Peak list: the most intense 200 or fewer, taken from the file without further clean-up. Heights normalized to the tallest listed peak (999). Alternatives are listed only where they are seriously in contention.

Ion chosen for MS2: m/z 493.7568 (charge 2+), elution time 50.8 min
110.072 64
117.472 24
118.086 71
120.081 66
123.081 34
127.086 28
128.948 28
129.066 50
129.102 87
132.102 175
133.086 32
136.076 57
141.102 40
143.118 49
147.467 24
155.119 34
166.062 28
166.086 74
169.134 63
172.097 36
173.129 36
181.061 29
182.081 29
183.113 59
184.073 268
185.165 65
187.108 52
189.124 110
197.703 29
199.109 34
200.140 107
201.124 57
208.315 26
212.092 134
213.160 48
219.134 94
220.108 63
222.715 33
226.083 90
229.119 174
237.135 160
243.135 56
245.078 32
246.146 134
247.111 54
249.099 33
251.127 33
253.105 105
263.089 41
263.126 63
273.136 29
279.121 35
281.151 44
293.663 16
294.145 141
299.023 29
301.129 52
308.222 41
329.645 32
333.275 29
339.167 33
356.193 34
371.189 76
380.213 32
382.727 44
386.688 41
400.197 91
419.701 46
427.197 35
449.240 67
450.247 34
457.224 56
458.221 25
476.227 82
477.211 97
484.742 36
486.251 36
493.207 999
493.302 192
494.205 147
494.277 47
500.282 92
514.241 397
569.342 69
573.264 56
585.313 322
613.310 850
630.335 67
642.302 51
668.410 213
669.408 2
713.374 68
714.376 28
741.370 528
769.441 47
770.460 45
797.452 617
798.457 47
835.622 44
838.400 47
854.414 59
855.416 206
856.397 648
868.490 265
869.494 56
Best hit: VHYGGVQNL, confident, 99%
Modifications: none; Precursor mass error: +0.9 ppm; Bond coverage: 7 of 8; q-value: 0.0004; Protein match: Plasma membrane calcium-transporting ATPase 4 (ATP2B4, P23634); Position in protein: 46-54; Precursor neutral mass: 985.499 Da; Order not shown by the fragments: V1-H2
Matched peaks: 613.31 is b6 | 741.37 is b7 | 514.24 is b5 | 585.31 is a6 | 855.42 is b8 | 132.10 is y1 | 229.12 is y2-17 | 237.14 is b2 | 246.15 is y2 | 400.20 is b3 | 371.19 is b7(2+) | 713.37 is a7 | 110.07 is H immonium | 220.11 is b4-18(2+) | 136.08 is Y immonium | 457.22 is b4 | 419.70 is b8-17(2+) | 356.19 is y3-18 | 714.38 is a7 13C

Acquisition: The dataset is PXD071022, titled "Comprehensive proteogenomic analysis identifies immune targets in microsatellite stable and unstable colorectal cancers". Sample: Homo sapiens. The sample: material: primary tumor tissue (colon); clinical group: colorectal adenocarcinoma; extract: HLA class I peptides (W6/32 immunoprecipitation). No protease was added before measurement. Mass spectrometer used: Orbitrap Ascend.